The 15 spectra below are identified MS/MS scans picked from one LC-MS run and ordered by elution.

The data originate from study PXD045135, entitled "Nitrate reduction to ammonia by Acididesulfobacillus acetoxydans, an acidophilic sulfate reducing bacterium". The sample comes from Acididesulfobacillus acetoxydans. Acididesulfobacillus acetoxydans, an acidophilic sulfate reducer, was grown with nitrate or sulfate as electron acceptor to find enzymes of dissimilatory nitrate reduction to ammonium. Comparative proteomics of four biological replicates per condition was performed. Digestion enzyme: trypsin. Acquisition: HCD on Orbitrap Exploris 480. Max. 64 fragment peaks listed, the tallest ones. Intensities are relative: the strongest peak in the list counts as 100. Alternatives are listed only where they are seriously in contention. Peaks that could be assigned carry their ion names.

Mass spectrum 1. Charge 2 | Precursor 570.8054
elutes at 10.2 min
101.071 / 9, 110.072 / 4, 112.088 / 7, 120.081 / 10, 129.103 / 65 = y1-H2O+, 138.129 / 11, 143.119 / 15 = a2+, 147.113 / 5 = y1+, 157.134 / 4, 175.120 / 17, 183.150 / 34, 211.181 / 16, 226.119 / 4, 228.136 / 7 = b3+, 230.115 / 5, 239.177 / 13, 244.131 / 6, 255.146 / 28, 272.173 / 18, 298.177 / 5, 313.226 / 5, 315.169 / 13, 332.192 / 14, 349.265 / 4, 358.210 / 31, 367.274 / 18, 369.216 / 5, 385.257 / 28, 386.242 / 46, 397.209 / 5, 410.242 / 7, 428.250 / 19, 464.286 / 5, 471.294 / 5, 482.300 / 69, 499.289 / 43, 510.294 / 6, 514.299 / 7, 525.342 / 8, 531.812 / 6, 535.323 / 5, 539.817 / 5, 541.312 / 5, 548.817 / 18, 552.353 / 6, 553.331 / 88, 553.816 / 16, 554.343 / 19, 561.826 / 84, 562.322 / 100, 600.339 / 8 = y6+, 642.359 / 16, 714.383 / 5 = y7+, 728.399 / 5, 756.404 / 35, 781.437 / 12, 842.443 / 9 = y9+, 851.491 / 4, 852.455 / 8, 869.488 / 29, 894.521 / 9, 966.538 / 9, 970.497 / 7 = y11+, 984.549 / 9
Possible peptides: {"GLGAGANPEVGAK": 0.90}
Modifications: none
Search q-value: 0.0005
Neutral mass: 1139.596 Da
Likely interfering peptide: QTIRQELPR [z=2] - y1+ 175.120, b2+ 230.115, y2+ 272.173, y3+ 385.257, y4+ 514.299, y5+ 642.359, b6+ 756.404, b7+ 869.488, b8+ 966.538

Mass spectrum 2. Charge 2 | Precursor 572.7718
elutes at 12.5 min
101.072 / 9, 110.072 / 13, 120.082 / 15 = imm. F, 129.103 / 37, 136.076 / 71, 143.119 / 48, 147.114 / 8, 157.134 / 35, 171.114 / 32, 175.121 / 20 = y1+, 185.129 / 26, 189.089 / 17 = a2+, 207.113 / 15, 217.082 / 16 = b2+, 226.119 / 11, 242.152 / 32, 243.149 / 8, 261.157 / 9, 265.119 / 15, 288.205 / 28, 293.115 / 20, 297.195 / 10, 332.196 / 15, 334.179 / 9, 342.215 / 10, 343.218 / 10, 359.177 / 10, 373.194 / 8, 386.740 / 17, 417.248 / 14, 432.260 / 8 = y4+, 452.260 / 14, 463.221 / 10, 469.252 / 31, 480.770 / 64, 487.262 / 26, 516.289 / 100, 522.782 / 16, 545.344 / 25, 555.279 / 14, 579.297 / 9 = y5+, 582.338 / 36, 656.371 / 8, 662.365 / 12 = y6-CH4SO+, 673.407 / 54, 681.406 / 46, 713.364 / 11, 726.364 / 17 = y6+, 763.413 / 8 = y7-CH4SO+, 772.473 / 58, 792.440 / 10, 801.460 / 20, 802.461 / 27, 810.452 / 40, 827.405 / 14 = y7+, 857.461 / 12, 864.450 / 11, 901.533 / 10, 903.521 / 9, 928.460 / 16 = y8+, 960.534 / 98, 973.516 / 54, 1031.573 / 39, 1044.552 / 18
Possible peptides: {"SETTFM[Oxidation]GVTR": 0.90}
Modifications: oxidation on M6
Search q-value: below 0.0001
Neutral mass: 1143.529 Da
Likely interfering peptide: VAYEVLHAGGK [z=2] - y1+ 147.114, b2+ 171.114, y3+ 261.157, y4+ 332.196, b3+ 334.179, b4+ 463.221, y5+ 469.252, y6+ 582.338, y7+ 681.406, y8+ 810.452, y9+ 973.516, y10+ 1044.552

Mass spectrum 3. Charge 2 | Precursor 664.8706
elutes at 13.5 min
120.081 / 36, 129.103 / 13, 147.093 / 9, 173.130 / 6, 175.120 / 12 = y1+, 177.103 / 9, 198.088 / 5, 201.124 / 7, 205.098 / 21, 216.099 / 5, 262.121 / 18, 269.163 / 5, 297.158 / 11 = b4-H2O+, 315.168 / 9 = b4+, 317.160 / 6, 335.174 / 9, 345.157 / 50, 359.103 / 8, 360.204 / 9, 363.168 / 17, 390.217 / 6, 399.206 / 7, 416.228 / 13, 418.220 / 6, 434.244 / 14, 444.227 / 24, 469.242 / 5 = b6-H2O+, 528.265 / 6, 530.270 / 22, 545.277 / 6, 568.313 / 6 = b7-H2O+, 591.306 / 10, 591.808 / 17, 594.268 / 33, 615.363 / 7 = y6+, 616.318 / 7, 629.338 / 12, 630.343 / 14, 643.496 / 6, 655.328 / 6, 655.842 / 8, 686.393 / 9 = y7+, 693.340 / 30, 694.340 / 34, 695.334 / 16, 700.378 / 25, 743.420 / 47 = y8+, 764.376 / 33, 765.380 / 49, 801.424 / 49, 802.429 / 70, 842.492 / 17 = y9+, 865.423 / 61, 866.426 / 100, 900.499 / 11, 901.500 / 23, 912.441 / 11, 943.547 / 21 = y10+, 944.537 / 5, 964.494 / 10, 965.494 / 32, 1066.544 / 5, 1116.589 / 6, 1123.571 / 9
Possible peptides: {"IGSGATVGAGAVVNR": 0.90}
Modifications: none
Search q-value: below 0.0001
Neutral mass: 1327.727 Da
Likely interfering peptide: FGGTVTAVSM[Oxidation]GGAR [z=2] - b2+ 205.098, b3+ 262.121, y4+ 360.204, b4+ 363.168, y6+ 594.268, y7+ 693.340, y8+ 764.376, y9+ 865.423, y10+ 964.494

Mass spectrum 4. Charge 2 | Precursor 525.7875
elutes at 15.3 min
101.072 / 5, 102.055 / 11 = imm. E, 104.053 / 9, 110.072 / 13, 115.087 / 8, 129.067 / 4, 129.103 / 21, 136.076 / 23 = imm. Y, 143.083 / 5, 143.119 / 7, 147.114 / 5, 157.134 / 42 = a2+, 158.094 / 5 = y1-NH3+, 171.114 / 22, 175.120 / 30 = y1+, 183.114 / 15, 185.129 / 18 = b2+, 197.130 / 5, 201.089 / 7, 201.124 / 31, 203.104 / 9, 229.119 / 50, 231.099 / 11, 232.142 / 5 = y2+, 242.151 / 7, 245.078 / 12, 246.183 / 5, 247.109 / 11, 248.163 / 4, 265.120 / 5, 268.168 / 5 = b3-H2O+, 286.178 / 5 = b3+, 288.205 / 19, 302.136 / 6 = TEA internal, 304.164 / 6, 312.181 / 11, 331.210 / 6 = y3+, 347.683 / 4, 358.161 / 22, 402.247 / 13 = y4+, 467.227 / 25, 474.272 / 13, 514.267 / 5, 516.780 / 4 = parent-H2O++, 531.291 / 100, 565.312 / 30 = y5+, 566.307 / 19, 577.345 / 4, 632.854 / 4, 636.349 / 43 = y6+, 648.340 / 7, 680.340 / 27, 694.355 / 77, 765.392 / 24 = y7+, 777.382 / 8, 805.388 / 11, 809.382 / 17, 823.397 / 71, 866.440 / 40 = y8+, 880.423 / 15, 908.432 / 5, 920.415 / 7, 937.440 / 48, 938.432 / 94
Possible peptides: {"ALTEAYAVGR": 0.99}
Modifications: none
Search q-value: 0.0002
Neutral mass: 1049.560 Da
Likely interfering peptide: LDEYGGELR [z=2] - b2+ 229.119, y2+ 288.205, b3+ 358.161, y4+ 474.272, y5+ 531.291, y6+ 694.355, y7+ 823.397, y8+ 938.432

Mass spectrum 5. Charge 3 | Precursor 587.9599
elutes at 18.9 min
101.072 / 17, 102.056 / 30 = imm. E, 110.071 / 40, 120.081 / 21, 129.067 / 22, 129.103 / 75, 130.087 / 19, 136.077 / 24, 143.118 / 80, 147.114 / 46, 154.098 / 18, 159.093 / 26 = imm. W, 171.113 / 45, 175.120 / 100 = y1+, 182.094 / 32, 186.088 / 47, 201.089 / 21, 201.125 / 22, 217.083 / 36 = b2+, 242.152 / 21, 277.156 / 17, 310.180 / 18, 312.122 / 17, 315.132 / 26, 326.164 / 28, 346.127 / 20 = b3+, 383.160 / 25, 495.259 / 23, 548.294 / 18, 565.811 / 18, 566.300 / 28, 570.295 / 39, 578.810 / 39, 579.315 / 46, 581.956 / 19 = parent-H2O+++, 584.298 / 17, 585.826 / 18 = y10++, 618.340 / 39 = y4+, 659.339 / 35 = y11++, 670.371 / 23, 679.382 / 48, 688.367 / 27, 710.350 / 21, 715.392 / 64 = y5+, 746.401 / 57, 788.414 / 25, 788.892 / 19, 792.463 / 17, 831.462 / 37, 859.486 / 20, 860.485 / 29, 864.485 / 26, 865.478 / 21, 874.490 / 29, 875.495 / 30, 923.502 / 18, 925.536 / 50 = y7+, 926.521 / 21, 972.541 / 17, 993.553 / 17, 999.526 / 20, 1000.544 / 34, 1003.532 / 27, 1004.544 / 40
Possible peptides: {"TDEVM[Oxidation]SSAPLPEKWR": 0.99}
Modifications: oxidation on M5
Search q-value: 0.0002
Neutral mass: 1760.858 Da
Likely interfering peptide: GGAEIQAQMLR [z=2] - b3+ 186.088, b4+ 315.132, y6+ 746.401, y7+ 859.486

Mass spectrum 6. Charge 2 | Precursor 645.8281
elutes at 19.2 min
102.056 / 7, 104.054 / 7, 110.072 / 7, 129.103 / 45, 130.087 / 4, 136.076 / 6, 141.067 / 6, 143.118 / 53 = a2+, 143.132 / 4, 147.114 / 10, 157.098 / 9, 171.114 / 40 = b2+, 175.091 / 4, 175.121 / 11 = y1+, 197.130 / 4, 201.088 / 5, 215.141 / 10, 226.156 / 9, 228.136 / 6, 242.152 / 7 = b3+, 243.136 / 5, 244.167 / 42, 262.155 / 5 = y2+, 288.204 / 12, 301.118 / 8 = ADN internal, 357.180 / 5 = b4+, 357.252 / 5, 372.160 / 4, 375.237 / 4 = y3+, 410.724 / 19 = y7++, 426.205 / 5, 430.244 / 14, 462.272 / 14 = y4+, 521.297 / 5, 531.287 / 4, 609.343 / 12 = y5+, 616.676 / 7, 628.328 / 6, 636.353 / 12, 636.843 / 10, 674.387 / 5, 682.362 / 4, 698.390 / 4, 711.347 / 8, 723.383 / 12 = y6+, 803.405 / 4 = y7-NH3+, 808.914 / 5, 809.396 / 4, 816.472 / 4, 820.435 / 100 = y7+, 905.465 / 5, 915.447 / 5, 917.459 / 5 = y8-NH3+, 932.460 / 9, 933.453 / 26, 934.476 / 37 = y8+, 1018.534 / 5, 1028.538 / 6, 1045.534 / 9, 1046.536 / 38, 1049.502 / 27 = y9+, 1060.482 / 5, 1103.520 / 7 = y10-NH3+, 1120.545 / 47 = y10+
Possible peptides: {"AVADNPNFSLSR": 0.99}
Modifications: none
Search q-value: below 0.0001
Neutral mass: 1289.642 Da

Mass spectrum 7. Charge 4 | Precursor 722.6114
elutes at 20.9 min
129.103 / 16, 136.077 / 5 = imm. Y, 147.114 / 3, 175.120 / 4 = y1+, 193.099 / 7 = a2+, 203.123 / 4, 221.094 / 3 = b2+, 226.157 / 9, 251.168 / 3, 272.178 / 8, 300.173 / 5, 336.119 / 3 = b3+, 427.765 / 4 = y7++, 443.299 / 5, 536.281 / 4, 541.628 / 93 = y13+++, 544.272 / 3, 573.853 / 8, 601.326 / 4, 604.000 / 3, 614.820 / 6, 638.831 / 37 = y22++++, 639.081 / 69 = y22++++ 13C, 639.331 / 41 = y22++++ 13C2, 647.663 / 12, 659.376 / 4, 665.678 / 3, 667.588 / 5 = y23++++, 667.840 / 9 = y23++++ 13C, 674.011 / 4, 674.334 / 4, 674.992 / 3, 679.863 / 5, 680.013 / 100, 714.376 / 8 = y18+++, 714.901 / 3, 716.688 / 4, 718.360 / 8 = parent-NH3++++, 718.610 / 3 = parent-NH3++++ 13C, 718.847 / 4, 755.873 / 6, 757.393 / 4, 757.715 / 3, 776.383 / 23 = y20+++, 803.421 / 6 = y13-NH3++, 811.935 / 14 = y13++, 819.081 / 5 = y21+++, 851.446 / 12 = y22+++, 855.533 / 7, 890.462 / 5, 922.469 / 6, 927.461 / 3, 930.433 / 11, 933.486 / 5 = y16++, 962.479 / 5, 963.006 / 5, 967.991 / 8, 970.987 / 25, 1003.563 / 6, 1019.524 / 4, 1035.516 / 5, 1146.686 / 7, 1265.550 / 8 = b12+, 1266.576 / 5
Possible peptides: {"GYDPKGEFQGADPEQEREPLREALR": 0.90}
Modifications: none
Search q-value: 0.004
Neutral mass: 2886.416 Da

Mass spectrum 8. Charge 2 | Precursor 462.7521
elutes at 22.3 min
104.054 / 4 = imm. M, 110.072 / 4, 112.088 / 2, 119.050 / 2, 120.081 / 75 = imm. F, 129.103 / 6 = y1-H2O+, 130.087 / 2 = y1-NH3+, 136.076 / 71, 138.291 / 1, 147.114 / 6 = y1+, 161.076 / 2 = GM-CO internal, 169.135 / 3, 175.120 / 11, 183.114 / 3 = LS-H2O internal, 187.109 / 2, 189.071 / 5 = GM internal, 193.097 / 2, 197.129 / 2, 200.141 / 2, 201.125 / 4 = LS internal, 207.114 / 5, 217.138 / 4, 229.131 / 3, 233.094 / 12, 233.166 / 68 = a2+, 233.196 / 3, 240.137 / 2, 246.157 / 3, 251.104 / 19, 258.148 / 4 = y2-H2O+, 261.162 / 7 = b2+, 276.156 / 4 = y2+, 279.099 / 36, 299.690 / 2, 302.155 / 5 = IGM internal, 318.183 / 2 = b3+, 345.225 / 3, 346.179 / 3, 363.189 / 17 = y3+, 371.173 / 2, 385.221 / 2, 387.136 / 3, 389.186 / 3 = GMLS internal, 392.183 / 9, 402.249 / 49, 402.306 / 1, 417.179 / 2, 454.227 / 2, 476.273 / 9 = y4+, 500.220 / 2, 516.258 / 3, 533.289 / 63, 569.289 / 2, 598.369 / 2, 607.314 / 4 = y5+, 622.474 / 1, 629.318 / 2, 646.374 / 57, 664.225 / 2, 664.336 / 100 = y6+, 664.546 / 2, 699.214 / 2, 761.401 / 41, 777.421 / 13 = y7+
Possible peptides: {"FIGMLSEK": 0.99}
Modifications: none
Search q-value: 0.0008
Neutral mass: 923.490 Da
Likely interfering peptide: YDLMGVAR [z=2] - y1+ 175.120, y2+ 246.157, b2+ 279.099, y3+ 345.225, b3+ 392.183, y4+ 402.249, y5+ 533.289, y6+ 646.374, y7+ 761.401

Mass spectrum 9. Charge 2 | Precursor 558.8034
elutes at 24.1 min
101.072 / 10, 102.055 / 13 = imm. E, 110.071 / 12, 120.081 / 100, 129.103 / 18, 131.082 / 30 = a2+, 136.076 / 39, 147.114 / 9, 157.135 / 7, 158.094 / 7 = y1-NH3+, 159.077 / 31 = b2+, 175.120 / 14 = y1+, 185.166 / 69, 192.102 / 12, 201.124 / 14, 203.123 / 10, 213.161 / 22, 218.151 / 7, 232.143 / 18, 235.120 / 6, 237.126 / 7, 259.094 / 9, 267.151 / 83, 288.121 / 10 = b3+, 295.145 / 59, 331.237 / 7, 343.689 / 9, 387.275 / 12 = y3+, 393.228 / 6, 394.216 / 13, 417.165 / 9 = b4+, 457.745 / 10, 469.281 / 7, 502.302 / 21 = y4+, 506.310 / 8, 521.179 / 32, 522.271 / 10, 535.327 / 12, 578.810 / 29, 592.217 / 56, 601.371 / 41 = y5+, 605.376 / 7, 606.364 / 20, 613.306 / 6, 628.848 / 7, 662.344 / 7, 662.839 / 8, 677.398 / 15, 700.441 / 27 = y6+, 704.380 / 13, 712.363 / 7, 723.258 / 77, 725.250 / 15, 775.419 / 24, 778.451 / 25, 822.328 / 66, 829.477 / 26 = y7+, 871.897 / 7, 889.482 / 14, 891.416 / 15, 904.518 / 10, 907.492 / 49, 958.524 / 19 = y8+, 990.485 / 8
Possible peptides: {"SAEEVVDVLR": 0.99}
Modifications: none
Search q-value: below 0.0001
Neutral mass: 1115.592 Da

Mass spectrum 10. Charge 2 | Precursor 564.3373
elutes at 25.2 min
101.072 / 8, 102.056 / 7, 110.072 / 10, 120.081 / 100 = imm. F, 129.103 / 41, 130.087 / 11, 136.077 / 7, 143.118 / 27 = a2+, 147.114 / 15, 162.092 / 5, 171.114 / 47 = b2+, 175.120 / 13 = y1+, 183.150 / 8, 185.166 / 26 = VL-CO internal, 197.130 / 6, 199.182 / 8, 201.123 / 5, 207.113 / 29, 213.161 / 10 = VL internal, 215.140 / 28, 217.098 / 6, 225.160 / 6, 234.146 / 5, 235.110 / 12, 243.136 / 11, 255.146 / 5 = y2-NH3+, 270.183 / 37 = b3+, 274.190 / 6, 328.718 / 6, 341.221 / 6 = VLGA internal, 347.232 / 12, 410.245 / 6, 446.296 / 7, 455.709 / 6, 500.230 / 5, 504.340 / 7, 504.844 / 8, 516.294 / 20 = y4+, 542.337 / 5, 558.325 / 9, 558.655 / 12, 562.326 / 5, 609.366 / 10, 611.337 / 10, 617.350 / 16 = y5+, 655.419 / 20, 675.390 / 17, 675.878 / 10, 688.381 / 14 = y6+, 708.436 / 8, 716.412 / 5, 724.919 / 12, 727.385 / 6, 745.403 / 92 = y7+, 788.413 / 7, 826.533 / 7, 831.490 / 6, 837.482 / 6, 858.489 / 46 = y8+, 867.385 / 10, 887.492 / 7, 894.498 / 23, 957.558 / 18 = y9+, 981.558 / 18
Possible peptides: {"AVVLGATPFPR": 0.99}
Modifications: none
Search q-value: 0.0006
Neutral mass: 1126.660 Da
Likely interfering peptide: FSGEVYVLSK [z=2] - y1+ 147.114, y2+ 234.146, b2+ 235.110, y3+ 347.232, y5+ 609.366, y6+ 708.436, y7+ 837.482, y8+ 894.498

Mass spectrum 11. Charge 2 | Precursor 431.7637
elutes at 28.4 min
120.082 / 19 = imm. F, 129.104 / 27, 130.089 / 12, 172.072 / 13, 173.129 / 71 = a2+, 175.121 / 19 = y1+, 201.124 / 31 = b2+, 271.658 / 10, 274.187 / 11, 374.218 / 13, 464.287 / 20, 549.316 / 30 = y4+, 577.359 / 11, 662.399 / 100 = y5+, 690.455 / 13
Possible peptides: {"TVLNFLR": 0.85}
Modifications: none
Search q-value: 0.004
Neutral mass: 861.513 Da

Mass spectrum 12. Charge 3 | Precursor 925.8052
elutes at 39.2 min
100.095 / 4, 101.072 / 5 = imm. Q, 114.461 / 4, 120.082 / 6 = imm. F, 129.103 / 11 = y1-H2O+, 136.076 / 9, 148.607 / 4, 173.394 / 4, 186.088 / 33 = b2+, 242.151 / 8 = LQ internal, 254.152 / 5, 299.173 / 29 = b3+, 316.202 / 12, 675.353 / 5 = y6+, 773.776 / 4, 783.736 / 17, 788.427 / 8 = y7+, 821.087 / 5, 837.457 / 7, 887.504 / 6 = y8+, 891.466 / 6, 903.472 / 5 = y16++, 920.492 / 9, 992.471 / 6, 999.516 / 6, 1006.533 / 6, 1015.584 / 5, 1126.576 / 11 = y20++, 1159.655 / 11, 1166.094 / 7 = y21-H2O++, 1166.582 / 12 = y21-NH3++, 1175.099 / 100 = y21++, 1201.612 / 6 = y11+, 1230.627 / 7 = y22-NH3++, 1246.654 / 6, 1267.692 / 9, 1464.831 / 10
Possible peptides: {"ANLQPPTTFAEFEKDAQVLTNAQNK": 0.90}
Modifications: none
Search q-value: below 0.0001
Neutral mass: 2774.394 Da

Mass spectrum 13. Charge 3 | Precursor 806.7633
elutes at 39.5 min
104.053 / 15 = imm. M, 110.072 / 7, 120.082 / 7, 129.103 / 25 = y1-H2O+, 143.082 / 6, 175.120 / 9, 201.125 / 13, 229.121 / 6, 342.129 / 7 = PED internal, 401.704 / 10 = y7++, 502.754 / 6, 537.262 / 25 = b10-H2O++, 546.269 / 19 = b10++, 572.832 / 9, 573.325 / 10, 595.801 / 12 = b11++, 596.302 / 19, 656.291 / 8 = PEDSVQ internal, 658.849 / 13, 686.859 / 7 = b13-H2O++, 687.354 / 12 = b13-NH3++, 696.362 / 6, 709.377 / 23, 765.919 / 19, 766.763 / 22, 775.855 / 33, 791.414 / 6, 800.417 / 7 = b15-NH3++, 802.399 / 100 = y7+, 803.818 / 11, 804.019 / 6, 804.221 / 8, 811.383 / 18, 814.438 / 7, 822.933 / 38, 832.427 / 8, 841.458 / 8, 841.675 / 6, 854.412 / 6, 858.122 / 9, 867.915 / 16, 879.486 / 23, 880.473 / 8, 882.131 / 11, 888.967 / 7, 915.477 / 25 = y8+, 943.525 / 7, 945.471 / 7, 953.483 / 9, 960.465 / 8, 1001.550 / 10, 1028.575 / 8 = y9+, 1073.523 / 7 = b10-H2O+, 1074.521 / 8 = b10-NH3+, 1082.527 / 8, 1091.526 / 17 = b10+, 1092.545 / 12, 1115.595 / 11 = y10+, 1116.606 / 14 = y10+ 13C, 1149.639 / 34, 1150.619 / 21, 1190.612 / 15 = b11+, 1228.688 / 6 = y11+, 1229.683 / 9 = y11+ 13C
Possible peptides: {"MQVKDIMSSAVISLLPEDSVQK": 0.90}
Modifications: none
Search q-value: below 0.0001
Neutral mass: 2417.268 Da

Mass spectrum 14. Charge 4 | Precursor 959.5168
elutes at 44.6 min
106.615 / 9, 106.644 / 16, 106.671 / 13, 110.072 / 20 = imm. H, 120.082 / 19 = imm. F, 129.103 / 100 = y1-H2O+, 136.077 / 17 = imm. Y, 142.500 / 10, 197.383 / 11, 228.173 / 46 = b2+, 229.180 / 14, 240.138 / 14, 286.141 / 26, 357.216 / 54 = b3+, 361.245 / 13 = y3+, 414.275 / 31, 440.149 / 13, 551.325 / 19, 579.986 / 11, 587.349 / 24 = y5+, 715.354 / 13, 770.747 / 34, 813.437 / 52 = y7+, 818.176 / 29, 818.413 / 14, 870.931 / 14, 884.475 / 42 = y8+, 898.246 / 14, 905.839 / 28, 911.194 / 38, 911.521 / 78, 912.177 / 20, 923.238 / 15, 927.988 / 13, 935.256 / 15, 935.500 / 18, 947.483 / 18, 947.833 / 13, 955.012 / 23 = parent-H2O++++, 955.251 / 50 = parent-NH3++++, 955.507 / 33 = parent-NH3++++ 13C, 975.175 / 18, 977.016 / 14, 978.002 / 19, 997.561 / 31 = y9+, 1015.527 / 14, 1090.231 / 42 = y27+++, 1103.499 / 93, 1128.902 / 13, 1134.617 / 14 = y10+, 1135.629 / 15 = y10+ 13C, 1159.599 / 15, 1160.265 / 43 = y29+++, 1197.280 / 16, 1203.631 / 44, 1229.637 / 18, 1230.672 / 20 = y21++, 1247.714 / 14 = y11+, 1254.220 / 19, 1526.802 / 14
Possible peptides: {"VKEPLPQEYQYFKEGQVLFTYLHLAPEPELTK": 0.90}
Modifications: none
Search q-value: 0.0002
Neutral mass: 3834.038 Da

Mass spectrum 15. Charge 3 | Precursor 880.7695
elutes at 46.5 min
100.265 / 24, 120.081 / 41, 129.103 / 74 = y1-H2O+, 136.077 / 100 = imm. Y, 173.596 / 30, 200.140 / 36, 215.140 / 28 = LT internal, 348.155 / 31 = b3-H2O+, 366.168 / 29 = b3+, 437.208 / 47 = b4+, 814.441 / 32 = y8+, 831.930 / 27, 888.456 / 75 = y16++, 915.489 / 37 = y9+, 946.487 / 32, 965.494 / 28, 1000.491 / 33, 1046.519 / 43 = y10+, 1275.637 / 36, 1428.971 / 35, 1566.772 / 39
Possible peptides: {"TTYALAEDPLYQDLMTATSHLTGK": 0.90}
Modifications: none
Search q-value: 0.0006
Neutral mass: 2639.287 Da